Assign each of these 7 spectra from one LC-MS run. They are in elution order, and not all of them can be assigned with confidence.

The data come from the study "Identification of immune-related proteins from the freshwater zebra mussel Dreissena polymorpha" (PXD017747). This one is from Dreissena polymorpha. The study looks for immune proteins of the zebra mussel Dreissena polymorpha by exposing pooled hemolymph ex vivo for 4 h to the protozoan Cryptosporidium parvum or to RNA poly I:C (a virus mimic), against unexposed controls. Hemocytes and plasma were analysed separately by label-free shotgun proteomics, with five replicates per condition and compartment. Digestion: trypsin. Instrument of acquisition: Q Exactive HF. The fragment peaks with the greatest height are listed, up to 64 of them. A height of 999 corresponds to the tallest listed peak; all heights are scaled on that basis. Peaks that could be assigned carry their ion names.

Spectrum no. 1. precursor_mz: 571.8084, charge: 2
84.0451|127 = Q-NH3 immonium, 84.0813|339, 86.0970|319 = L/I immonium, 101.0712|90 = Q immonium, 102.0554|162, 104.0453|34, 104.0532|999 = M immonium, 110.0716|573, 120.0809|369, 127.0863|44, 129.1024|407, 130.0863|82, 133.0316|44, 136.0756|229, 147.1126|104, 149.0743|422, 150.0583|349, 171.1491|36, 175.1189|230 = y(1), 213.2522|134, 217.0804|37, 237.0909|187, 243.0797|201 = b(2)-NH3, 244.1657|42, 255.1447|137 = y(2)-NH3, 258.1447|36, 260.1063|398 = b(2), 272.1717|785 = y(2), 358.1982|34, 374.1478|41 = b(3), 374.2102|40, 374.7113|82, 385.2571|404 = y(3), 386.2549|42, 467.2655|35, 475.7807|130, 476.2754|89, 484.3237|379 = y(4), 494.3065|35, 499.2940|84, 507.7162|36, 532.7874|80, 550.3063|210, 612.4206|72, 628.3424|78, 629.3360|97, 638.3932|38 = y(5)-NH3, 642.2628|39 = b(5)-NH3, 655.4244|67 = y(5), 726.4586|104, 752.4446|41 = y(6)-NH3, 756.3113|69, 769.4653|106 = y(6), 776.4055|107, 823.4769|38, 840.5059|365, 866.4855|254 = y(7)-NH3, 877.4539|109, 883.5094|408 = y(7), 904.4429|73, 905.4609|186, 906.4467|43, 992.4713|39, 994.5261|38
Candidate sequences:
  MQNNK(+43.01)VLPR: good
Calculated mass: 1141.6026 Da
Cleavages seen: 7 of 8

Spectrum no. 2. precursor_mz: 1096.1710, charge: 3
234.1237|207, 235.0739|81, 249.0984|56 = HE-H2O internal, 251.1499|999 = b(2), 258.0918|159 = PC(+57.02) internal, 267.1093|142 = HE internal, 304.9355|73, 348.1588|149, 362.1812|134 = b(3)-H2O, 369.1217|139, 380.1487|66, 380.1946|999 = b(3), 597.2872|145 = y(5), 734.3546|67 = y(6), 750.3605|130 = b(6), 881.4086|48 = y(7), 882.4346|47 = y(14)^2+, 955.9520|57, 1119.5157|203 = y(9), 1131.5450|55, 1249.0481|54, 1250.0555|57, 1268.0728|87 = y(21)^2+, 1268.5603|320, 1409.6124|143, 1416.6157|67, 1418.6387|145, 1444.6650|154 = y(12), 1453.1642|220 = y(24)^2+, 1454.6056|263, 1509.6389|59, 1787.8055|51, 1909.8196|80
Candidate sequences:
  LHEPC(+57.02)LPAQC(+57.02)DAEYRPLDTHFHADTYK selected as M+2: good
Calculated mass: 3283.4815 Da
Cleavages seen: 9 of 26

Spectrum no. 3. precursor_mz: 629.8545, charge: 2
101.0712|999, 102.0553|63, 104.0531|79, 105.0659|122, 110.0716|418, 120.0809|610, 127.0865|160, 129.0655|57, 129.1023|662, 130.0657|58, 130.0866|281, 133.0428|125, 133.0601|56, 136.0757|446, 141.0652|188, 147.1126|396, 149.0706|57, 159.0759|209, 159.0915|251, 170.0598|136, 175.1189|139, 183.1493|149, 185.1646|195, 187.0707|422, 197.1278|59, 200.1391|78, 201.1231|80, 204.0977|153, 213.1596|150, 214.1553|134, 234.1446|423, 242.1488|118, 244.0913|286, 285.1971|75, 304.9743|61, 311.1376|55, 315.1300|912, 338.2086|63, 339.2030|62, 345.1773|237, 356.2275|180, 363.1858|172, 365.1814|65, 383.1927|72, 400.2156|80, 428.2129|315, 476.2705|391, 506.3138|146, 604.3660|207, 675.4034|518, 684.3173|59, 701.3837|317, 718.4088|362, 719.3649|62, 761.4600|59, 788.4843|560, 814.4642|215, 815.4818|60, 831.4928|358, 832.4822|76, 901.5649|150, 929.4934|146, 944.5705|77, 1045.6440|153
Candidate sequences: none found

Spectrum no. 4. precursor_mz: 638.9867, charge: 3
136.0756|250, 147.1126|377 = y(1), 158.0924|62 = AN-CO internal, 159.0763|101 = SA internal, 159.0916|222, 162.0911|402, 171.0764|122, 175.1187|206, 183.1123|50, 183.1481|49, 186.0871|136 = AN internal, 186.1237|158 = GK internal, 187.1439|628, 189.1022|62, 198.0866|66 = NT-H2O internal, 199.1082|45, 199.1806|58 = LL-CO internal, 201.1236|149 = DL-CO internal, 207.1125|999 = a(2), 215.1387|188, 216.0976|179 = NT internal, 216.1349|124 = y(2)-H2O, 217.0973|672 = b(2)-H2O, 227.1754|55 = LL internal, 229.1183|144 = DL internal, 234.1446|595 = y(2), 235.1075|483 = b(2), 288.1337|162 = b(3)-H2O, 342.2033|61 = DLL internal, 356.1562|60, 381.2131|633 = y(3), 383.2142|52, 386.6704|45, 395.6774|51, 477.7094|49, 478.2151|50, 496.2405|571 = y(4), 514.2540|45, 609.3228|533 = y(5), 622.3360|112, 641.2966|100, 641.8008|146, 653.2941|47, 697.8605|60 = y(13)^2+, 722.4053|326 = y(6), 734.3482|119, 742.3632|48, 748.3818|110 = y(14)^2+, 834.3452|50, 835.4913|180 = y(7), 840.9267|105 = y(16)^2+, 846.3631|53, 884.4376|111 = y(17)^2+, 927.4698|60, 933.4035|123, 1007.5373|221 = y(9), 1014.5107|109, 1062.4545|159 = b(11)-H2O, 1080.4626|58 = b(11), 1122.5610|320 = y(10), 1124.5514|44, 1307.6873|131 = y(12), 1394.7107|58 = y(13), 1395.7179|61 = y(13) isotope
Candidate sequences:
  FSANTSGKDGDLLLDFSK: fair

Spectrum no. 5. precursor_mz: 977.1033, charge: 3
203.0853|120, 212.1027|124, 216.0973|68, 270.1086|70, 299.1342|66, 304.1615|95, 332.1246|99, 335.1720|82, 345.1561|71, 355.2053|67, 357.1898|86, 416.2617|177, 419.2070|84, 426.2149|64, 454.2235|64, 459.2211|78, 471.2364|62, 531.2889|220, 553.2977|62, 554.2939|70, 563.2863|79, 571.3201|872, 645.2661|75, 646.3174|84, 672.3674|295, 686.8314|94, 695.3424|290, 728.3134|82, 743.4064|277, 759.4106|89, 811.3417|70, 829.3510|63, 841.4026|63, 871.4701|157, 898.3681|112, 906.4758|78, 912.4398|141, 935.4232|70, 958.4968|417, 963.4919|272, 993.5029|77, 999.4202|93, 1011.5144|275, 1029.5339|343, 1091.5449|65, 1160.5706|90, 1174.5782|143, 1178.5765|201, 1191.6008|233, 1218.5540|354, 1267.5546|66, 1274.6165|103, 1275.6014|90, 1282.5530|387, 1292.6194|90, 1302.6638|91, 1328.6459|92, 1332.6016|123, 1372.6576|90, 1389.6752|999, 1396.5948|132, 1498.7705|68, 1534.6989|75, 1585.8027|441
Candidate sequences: no peptide assigned

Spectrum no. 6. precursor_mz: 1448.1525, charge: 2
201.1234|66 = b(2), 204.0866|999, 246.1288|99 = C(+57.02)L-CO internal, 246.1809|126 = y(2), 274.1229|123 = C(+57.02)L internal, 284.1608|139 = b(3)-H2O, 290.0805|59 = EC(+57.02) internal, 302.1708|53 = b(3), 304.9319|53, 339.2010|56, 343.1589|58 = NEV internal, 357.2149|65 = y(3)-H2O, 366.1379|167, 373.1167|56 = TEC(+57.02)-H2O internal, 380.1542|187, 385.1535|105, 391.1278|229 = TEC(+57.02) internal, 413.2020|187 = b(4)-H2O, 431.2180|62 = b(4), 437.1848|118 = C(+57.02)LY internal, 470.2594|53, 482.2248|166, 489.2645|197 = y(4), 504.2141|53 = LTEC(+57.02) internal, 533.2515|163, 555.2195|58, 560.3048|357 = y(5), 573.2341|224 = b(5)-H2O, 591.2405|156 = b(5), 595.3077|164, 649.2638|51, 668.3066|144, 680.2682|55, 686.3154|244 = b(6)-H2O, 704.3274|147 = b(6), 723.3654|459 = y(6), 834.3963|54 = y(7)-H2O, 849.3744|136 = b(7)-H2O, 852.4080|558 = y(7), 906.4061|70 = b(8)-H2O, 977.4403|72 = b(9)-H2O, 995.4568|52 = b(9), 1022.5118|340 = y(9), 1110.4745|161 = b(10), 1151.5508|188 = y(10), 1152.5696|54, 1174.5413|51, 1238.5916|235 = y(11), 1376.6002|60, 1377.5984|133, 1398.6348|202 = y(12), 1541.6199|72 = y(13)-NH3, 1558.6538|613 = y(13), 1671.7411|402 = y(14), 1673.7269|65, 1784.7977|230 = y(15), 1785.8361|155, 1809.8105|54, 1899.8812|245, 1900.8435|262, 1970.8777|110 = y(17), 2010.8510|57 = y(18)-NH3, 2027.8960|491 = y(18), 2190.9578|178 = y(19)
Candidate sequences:
  SLTEC(+57.02)LYGADLLC(+57.02)C(+57.02)SEGIEYANEVK selected as M+1: firm
Calculated mass: 2893.2820 Da
Cleavages seen: 20 of 24

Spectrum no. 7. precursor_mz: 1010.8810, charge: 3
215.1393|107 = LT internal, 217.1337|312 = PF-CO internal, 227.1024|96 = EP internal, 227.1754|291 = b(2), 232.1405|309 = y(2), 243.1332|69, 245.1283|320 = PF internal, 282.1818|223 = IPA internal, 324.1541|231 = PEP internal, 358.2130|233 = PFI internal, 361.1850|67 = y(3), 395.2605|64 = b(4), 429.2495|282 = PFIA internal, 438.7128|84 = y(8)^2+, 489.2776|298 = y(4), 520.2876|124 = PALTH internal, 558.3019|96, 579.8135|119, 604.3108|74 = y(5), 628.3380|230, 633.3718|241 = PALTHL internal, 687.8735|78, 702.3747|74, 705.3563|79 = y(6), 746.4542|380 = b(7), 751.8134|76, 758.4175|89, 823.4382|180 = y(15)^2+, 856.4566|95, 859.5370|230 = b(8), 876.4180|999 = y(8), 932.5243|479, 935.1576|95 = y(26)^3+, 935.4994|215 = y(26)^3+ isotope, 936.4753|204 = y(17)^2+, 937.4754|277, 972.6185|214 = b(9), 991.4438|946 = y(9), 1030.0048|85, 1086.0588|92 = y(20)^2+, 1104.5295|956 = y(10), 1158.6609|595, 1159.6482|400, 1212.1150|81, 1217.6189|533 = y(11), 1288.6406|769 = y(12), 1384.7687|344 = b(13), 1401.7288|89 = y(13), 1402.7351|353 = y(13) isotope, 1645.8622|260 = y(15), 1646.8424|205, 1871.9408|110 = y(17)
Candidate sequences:
  IIPALTHLLGEPEPFIALLDGNTDKEGR selected as M+1: firm
Calculated mass: 3028.6233 Da
Cleavages seen: 18 of 27